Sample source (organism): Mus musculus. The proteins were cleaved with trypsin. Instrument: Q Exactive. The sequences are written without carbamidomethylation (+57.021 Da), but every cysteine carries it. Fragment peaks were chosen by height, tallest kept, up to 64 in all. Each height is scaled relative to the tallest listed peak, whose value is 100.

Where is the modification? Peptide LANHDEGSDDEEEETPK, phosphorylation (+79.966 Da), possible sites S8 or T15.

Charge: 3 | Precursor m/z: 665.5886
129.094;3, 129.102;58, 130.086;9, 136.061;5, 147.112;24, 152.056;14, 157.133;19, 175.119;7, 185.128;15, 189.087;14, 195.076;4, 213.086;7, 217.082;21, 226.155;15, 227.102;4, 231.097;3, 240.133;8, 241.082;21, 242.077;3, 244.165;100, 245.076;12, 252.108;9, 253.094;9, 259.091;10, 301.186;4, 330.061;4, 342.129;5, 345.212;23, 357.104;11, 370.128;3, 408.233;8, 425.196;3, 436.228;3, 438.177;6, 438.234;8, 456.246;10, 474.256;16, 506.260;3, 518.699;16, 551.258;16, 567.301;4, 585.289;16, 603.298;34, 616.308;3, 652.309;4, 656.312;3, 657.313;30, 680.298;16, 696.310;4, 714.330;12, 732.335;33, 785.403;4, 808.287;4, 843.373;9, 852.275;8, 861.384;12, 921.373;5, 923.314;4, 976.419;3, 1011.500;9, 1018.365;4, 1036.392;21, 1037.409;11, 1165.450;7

The evidence from y3 at 345.212, y5 at 603.298 and y6 at 732.335 fits S8 and not T15. Site = S8; peptide = LANHDEGS(+79.97)DDEEEETPK.

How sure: 0.99
Peak annotations:
- y2, 244.165
- y1-H2O, 129.102
- y5, 603.298
- y6, 732.335
- y1, 147.112
- y3, 345.212
- b10-H3PO4, 1036.392
- internal EE-H2O, 241.082
- internal DE-CO, 217.082
- a2, 157.133
- b6, 680.298
- b5, 551.258
- y5-H2O, 585.289
- b10-H3PO4++, 518.699
- y4, 474.256
- y2-H2O, 226.155
- b2, 185.128
- y6-H2O, 714.330
- internal DE, 245.076
- y7, 861.384
- internal EE, 259.091
- y4-H2O, 456.246
- y7-H2O, 843.373
- y1-NH3, 130.086
- internal NH, 252.108
- internal HD, 253.094
- a4, 408.233
- internal ET-H2O, 213.086
- b9-H3PO4, 921.373
- a6, 652.309
- internal ET, 231.097
- y8, 976.419
- b4, 436.228